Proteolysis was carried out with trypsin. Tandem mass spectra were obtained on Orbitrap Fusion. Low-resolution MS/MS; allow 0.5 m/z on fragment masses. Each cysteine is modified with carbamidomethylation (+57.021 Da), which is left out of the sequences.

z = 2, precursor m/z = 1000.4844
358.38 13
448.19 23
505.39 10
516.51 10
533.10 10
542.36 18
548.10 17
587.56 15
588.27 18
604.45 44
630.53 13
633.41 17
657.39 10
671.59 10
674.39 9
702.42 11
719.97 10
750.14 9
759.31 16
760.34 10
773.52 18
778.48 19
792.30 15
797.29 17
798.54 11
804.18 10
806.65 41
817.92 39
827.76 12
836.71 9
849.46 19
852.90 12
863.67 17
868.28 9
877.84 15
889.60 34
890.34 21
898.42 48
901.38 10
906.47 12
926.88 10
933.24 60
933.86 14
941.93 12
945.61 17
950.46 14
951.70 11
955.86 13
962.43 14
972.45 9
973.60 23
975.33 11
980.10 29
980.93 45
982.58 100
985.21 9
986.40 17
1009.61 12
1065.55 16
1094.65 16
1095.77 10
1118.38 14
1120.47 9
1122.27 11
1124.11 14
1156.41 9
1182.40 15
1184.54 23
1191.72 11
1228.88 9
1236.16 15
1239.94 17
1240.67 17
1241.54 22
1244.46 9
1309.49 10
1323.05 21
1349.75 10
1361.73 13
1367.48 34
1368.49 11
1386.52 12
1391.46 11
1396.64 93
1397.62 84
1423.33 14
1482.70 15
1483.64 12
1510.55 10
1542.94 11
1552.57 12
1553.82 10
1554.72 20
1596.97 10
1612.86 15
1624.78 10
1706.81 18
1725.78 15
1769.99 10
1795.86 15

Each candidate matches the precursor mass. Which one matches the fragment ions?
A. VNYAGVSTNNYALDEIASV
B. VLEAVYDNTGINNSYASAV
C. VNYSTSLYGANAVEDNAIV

A
Matched b and y fragment ions: 15 for A, 0 for B and 4 for C.

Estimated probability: 99%
Peak assignments: 1396.64 (y13); 1397.62 (y13 isotope); 604.45 (b6); 1367.48 (b13); 448.19 (b4); 1706.81 (b16-H2O); 633.41 (y6); 1094.65 (y10); 1795.86 (b17); 1482.70 (b14); 792.30 (b8); 962.43 (y9-H2O); 1552.57 (y15); 1483.64 (b14 isotope); 906.47 (b9); 1368.49 (b13 isotope); 1095.77 (y10 isotope); 1309.49 (y12); 505.39 (b5); 674.39 (b7-NH3)